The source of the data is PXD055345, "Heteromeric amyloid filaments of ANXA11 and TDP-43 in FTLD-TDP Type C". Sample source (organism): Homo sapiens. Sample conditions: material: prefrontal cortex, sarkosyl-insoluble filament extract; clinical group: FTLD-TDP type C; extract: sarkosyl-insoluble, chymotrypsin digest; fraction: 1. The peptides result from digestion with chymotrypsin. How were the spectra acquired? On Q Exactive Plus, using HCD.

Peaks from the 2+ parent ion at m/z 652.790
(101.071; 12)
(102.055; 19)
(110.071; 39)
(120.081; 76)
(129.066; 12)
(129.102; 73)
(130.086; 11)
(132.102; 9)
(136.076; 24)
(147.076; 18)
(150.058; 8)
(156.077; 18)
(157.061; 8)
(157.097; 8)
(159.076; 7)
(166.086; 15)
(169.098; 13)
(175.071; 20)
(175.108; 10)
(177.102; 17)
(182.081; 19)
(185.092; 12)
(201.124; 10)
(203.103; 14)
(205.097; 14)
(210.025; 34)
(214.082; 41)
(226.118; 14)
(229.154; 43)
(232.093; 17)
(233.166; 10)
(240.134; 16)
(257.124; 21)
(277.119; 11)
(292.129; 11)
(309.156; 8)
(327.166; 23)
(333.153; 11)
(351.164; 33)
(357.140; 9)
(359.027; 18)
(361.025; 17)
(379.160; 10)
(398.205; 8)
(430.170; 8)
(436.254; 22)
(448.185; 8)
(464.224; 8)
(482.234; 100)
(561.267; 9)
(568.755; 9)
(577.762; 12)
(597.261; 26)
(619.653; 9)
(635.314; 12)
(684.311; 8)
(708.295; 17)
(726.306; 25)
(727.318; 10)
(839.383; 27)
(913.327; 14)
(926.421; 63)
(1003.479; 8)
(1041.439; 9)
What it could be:
  SSGFSLEDPQTH (very strong)
Mods: none
Intensity explained: 57%
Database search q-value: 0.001
Neutral mass: 1303.565 Da
Cleavage: one end was not made by the enzyme
Order not fixed by the main ion series: P9-Q10
Fragment annotation: y_4 = 482.234, imm. F = 120.081, y_8 = 926.421, b_3-H2O = 214.082, imm. H = 110.071, a_4 = 351.164, y_7 = 839.383, y_5 = 597.261, y_6 = 726.306, internal PQT = 327.166, y_2 = 257.124, b_2 = 175.071, imm. E = 102.055, y_1 = 156.077, a_2 = 147.076, b_3 = 232.093, internal GF-CO = 177.102, y_6-H2O = 708.295, internal PQ = 226.118, internal GF = 205.097, imm. Q = 101.071, internal SGF = 292.129, internal SL = 201.124, b_4 = 379.160, b_6-H2O = 561.267, b_5-H2O = 448.185, b_2-H2O = 157.061, internal PQT-H2O = 309.156, y_4-H2O = 464.224